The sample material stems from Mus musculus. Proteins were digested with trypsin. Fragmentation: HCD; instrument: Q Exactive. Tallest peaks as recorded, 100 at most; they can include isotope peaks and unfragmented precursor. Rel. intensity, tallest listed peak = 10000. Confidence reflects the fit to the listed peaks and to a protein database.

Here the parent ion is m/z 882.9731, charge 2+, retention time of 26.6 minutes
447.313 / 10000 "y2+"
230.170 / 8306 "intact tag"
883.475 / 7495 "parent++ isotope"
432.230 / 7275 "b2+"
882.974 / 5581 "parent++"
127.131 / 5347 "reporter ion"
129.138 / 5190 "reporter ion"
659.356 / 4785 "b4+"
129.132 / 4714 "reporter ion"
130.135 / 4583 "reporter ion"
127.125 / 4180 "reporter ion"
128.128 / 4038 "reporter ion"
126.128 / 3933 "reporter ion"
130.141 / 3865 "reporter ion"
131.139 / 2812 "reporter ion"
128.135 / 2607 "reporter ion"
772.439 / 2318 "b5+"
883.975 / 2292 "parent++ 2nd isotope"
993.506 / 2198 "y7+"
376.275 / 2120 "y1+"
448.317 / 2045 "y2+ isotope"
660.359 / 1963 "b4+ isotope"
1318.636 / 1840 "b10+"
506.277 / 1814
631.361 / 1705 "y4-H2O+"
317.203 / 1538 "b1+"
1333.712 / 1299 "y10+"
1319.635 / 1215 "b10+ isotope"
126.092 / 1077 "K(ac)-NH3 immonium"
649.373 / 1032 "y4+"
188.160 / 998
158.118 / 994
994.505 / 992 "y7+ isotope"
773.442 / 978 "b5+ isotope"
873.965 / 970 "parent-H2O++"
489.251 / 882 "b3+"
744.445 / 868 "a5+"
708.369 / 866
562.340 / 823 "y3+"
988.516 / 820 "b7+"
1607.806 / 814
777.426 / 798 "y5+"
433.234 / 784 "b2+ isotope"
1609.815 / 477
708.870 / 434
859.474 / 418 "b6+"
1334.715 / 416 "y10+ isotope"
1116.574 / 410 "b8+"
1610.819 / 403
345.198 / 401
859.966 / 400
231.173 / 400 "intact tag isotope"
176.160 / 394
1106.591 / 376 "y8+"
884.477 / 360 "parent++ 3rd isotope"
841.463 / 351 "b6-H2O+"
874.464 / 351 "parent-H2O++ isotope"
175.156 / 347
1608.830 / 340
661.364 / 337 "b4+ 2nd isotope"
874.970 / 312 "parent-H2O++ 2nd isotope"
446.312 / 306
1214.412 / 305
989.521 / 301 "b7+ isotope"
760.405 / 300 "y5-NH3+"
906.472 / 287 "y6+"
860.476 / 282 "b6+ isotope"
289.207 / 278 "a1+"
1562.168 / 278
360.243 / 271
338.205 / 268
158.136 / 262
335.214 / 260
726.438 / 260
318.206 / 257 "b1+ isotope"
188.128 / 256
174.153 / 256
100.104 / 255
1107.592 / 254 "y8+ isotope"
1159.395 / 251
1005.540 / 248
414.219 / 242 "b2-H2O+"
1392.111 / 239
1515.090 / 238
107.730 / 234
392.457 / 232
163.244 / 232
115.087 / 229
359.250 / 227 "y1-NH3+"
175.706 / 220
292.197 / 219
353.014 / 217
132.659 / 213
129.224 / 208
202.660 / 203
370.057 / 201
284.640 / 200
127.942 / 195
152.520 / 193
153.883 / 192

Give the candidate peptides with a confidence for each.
{"(tmt)-SDGK(ac)ISEQSDAK(tmt)": "90%"}